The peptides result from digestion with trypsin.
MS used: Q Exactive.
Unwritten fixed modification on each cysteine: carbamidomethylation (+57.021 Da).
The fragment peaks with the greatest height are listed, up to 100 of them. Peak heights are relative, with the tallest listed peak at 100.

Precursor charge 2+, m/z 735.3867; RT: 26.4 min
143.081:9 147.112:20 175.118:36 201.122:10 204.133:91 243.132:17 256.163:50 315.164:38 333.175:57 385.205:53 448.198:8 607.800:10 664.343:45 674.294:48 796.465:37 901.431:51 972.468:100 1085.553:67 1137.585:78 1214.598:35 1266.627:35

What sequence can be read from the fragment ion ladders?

The 2+ precursor at m/z 735.3867 corresponds to a neutral mass of 1468.759 Da.

y series, C-terminal end first, starting from the mass of water plus a proton (19.018):
y1 147.112: +128.094 = K
y2 204.133: +57.021 = G
y3 333.175: +129.042 = E
y4 448.198: +115.023 = tentatively D
y6 674.294: +226.096 = a mass that would fit E + P
y8 901.431: +227.137 = a mass that would fit A + R, or L/I + N, or Q + V
y9 972.468: +71.037 = A
y10 1085.553: +113.085 = L/I
y11 1214.598: +129.045 = E
Last y -> MH+ (whole peptide): 255.17 = a mass that would fit R + V

For the b series, read from the N-terminus and start from a proton (1.007):
b2 143.081: +142.074 = tentatively A + A
b3 256.163: +113.082 = L/I
b4 385.205: +129.042 = E
b ion 796.465: +411.260 = a gap of unknown composition
b ion 1137.585: +341.120 = a gap of unknown composition
b ion 1266.627: +129.042 = E
From: last b ion; to: whole peptide (MH+ - H2O); difference: 185.13 = a mass that would fit G + K

Result: [142.074 Da]LELA[227.137 Da][226.096 Da][115.023 Da]EGK, incomplete where a mass is shown. L is written for L/I.

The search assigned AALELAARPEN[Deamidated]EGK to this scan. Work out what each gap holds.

The gap of 142.074 is AA, calculated 142.074.
The gap of 227.137 is AR, calculated 227.138.
The gap of 226.096 is PE, calculated 226.095.
The gap of 115.023 is N[Deamidated], calculated 115.027.
The peptide's calculated mass is 1468.752 Da.

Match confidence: 0.99
Peak annotations: 143.081 = b2, 147.112 = y1, 204.133 = y2, 243.132 = int. LE, 256.163 = b3, 315.164 = y3-H2O, 333.175 = y3, 385.205 = b4, 448.198 = y4, 607.800 = y11++, 664.343 = y12++, 674.294 = y6, 796.465 = b8, 901.431 = y8, 972.468 = y9, 1085.553 = y10, 1137.585 = b11, 1214.598 = y11, 1266.627 = b12